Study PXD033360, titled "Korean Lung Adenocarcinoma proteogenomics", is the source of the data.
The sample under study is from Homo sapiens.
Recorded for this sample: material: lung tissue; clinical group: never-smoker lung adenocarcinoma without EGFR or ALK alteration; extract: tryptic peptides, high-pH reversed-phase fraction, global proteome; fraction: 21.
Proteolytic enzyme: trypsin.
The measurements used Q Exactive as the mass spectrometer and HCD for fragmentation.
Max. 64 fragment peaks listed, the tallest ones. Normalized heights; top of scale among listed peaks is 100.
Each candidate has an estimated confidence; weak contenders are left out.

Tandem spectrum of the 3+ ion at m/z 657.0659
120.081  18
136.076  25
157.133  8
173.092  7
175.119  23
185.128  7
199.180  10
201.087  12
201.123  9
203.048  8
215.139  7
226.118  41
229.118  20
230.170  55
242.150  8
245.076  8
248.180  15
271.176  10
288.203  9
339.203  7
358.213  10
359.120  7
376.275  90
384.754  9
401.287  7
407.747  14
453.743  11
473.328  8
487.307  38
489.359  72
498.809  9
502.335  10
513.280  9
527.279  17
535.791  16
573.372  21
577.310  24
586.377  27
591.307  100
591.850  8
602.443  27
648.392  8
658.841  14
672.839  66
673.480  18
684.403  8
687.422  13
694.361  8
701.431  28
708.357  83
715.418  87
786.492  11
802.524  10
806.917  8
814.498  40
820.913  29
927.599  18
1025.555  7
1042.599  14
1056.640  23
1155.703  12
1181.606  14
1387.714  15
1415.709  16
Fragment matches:
m/z 175.12: y1
m/z 288.20: y2
m/z 401.29: y3
m/z 502.34: y4
m/z 573.37: y5
m/z 701.43: y6
m/z 927.60: y8
m/z 1056.64: y9
m/z 487.31: b2
m/z 586.38: b3
m/z 715.42: b4
m/z 358.21: b4++
m/z 407.75: b5++
m/z 1042.60: b7
m/z 271.18: y2-NH3
m/z 684.40: y6-NH3
m/z 687.42: a4
m/z 230.17: whole tag
Shortlist: {"K[TMT6plex]EVEVVEIIQATIIR": "99%"}
Molecular formula: C86[13C]4H158N21[15N]O26
Explained intensity: 30%
Bond coverage: 12 of 14
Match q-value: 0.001
Protein's organism: Homo sapiens
Neutral mass: 1968.176 Da